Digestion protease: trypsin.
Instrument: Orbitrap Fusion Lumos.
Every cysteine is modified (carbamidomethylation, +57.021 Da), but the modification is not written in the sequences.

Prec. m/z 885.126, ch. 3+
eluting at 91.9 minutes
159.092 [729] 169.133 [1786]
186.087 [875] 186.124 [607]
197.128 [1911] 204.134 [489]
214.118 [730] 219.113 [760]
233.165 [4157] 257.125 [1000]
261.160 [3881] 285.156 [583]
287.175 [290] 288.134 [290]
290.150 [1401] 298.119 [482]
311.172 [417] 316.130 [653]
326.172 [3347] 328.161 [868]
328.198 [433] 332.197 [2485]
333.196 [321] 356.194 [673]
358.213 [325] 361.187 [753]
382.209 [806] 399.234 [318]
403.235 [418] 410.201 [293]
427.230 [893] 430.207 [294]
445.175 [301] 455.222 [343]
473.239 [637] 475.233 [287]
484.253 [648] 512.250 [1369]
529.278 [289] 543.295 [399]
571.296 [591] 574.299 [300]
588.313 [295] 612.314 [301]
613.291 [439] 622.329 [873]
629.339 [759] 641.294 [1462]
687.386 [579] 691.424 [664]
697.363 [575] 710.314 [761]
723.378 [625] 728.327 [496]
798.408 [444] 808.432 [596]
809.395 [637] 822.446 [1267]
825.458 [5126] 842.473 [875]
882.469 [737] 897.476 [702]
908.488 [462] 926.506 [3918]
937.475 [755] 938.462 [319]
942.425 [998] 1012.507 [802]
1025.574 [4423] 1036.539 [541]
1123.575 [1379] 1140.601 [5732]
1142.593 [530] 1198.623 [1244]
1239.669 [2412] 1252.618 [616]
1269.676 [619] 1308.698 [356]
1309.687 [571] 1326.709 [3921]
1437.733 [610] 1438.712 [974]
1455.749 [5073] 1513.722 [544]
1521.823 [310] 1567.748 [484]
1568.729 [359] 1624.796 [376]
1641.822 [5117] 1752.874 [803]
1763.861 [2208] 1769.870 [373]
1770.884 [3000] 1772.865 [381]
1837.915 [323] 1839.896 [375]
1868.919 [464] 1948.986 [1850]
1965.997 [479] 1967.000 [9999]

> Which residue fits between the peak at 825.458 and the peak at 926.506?
The peaks are 101.048 apart, matching threonine (T) with residue mass 101.048.

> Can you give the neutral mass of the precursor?
The value is 2652.356 Da, the product of (m/z − 1.00728) and 3.

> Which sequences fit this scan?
{"IFAAANVPVEWESVDVTPVRGPDGK": "99%"}

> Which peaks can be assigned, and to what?
1967.000 is y18, 1140.601 is y11, 825.458 is y8, 1641.822 is y15, 1455.749 is y14, 1025.574 is y10, 233.165 is a2, 1326.709 is y13, 926.506 is y9, 261.160 is b2, 326.172 is int PVE, 1770.884 is y16, 332.197 is b3, 1239.669 is y12, 197.128 is int VP, 1948.986 is y18-H2O, 169.133 is int VP-CO, 641.294 is int PVEWE, 290.150 is int FAA, 1123.575 is y11-NH3, 512.250 is int PVEW, 1198.623 is b11, 257.125 is int AAN, 1438.712 is y14-NH3, 186.087 is int AN, 622.329 is int PVRGPD, 328.161 is int AAAN, 382.209 is int ANVP, 1752.874 is y16-H2O, 219.113 is int FA, 629.339 is y6, 361.187 is int FAAA, 214.118 is int NV, 159.092 is imm(W), 356.194 is y7-NH3^2, 316.130 is int EW, 473.239 is y5, 1437.733 is y14-H2O, 186.124 is y2-H2O, 808.432 is y8-NH3, 285.156 is int ANV, 687.386 is b7, 1309.687 is y13-NH3, 728.327 is int PVEWES, 204.134 is y2, 298.119 is int EW-H2O, 908.488 is y9-H2O, 798.408 is y23^3, 403.235 is b4, 311.172 is int NVP, 1624.796 is y15-NH3, 1308.698 is y13-H2O, 455.222 is y5-H2O, 445.175 is int EWE, 612.314 is y6-NH3, 588.313 is b6, 288.134 is int EW-CO